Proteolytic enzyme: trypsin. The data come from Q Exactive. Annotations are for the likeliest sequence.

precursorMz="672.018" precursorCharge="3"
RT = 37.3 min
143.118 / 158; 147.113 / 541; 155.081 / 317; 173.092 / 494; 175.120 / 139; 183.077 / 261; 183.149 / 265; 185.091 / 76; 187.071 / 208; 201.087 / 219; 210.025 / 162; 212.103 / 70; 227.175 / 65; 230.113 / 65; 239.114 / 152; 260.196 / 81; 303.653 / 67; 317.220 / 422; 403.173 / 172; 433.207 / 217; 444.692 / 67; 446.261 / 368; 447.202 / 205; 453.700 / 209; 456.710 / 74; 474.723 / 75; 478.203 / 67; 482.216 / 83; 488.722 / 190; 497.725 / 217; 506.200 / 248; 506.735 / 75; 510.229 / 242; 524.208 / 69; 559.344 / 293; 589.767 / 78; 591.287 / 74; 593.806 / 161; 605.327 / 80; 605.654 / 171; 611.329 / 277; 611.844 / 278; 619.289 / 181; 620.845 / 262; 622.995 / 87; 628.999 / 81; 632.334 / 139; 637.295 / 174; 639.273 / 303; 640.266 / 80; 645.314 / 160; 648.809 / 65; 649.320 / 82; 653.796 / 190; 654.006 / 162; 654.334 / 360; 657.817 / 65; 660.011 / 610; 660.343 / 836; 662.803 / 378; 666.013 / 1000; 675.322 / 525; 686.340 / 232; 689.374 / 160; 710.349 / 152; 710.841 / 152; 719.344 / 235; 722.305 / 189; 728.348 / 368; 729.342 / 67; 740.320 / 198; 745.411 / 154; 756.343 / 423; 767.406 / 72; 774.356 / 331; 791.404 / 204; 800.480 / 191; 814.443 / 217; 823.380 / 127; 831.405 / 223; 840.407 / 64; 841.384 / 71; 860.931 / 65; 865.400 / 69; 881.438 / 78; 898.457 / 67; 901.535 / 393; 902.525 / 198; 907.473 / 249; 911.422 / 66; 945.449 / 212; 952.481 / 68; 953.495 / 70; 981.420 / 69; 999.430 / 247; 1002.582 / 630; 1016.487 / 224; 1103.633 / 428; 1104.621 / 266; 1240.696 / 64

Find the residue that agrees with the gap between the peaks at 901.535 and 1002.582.
The gap equals 101.047 and corresponds to threonine (T), which has a residue mass of 101.048.

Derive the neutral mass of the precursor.
(m/z − 1.00728) × 3 = 2013.032 Da.

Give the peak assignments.
147.113	y1
260.196	y2
317.220	y3
446.261	y4
559.344	y5
800.480	y7
901.535	y8
1002.582	y9
1103.633	y10
1240.696	y11
620.845	y11^2
689.374	y12^2
814.443	y14^2
907.473	y16^2
605.327	y16^3
628.999	y17^3
201.087	b2
524.208	b5
637.295	b6
774.356	b7
911.422	b8
506.735	b9^2
728.348	b13^2
611.844	y11-18^2
183.077	b2-18
506.200	b5-18
619.289	b6-18
756.343	b7-18
447.202	b8-18^2
497.725	b9-18^2
662.803	b12-18^2
719.344	b13-18^2
840.407	b15-18^2
173.092	a2
230.113	a3
666.013	parent-18^3
187.071	internal GE
227.175	internal LI
239.114	internal HT

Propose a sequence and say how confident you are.
EAGEHIHHTTTQLIEGLK
Assignment confidence: 99%